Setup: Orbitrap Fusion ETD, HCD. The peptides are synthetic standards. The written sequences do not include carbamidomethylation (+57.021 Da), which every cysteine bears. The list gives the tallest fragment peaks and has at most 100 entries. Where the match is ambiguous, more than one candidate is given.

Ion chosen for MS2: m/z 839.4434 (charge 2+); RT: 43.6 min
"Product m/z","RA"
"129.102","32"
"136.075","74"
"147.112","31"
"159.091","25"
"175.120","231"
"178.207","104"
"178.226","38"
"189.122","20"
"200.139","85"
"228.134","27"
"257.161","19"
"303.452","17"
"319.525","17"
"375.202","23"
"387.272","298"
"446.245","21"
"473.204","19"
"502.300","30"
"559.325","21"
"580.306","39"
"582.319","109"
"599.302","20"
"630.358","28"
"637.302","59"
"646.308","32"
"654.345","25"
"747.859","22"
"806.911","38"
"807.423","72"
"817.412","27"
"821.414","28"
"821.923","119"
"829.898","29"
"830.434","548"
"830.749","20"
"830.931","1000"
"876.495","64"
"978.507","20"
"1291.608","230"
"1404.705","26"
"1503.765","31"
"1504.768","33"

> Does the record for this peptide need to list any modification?
None to report.

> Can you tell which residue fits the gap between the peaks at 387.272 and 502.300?
Here the gap is 115.028, a match for aspartate (D) with its residue mass of 115.027.

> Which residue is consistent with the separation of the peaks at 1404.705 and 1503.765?
Observed 99.060, residue mass 99.068, matched to valine (V).

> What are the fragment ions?
y1 = 175.120; y3 = 387.272; y4 = 502.300; y5 = 630.358; y7 = 876.495; y9 2+ = 582.319; b2 = 228.134; b11 = 1291.608; b12 = 1404.705; b13 = 1503.765; y2-NH3 = 257.161; b11-H2O 2+ = 637.302; a2 = 200.139; precursor-H2O 2+ = 830.434; precursor-NH3 2+ = 830.931; int FVQ = 375.202; b13 M+1 = 1504.768

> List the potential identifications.
  QVASEMRFVQDLVR | 99%

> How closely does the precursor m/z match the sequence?
We calculate m/z 839.4407, so the error is +3.2 ppm.

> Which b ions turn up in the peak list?
b2, b11, b12 and b13.